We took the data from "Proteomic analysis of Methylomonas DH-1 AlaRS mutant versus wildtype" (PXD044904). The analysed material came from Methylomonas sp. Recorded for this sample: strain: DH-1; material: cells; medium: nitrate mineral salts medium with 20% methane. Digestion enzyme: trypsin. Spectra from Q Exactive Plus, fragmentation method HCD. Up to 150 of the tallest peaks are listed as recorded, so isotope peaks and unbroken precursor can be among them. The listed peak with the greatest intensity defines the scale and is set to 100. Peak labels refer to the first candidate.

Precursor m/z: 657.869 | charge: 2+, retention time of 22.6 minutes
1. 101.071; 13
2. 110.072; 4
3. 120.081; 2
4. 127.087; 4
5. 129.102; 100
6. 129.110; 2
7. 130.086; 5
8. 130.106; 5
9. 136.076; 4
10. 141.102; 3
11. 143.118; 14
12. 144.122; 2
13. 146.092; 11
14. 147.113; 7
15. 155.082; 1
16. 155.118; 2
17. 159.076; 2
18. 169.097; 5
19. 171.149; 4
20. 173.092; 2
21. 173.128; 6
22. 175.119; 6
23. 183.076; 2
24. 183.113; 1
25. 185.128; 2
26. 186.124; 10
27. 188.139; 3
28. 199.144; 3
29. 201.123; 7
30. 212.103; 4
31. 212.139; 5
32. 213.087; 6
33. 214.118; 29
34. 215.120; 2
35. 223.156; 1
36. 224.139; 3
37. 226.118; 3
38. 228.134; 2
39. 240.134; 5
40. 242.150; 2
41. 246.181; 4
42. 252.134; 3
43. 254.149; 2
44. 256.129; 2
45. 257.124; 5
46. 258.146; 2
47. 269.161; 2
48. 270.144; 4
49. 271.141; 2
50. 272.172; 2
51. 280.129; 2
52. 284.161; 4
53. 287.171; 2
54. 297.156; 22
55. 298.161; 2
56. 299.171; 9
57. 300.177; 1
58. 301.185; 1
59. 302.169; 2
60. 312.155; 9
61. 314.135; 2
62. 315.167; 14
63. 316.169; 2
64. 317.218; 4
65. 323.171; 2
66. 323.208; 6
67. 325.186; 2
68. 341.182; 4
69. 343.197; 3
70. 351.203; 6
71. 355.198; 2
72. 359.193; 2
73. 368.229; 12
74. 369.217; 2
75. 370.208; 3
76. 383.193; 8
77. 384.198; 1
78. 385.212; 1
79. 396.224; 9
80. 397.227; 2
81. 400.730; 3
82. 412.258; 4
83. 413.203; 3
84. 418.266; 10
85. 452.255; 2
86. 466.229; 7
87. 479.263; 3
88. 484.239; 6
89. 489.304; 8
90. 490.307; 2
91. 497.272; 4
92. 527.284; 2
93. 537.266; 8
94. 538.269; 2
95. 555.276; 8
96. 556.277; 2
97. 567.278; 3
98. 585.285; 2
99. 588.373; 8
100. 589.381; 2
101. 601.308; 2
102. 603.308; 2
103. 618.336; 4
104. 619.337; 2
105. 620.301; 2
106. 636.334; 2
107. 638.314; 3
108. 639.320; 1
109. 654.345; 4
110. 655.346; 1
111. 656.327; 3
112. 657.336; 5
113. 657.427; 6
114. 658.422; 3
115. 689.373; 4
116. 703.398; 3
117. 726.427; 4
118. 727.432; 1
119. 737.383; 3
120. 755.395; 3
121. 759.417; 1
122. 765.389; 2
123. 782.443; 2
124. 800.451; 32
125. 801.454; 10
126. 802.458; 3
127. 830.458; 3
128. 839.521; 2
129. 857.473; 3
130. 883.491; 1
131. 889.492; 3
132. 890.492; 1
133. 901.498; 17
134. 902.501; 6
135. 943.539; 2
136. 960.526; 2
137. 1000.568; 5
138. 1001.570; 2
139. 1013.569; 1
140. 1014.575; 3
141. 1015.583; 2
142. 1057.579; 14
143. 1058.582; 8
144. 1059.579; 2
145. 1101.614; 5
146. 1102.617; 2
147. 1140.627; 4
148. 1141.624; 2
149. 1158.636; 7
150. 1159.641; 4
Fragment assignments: 147.113 (y1 +K), 246.181 (y2 +V), 317.218 (y3 +A), 418.266 (y4 +T), 489.304 (y5 +A), 588.373 (y6 +V), 703.398 (y7 +D), 800.451 (y8 +P), 400.730 (y8++), 901.498 (y9 +T), 1000.568 (y10 +V), 1101.614 (y11 +T), 1158.636 (y12 +G), 214.118 (b2 +(cam)-VG), 315.167 (b3 +T), 130.086 (y1-NH3), 343.197 (y7-H2O++), 782.443 (y8-H2O), 883.491 (y9-H2O), 1140.627 (y12-H2O), 297.156 (b3-H2O), 396.224 (b4-H2O), 497.272 (b5-H2O), 129.102 (a1), 186.124 (a2), 287.171 (a3), 155.082 (int(AT-H2O)), 159.076 (int(GT)), 173.092 (int(AT)), 173.128 (int(TV-CO)), 183.113 (int(TV-H2O)), 201.123 (int(TV)), 213.087 (int(PD)), 240.134 (int(GTV-H2O)), 258.146 (int(GTV)), 284.161 (int(TVT-H2O)), 302.169 (int(TVT)), 312.155 (int(PDV)), 314.135 (int(TPD)), 359.193 (int(GTVT)), 383.193 (int(PDVA)), 413.203 (int(VTPD)), 484.239 (int(PDVAT)), 555.276 (int(PDVATA)), 130.106 (a1 isotope), 215.120 (b2 isotope), 298.161 (b3-H2O isotope), 316.169 (b3 isotope), 384.198 (int(PDVA) isotope), 397.227 (b4-H2O isotope), 490.307 (y5 isotope), 556.277 (int(PDVATA) isotope), 589.381 (y6 isotope), 801.454 (y8 isotope), 802.458 (y8 2nd isotope), 902.501 (y9 isotope), 1001.570 (y10 isotope), 1102.617 (y11 isotope), 1141.624 (y12-H2O isotope), 1159.641 (y12 isotope)
Putative peptide: (cam)-VGTVTPDVATAVK [fairly confident]
Mods: carbamidomethylation on the N-terminus; Elemental formula: C57H99N15O20; Calculated mass: 1313.7191 Da; Matched intensity: 58%; Bonds covered: 12 of 12; Precursor neutral mass: 1313.723 Da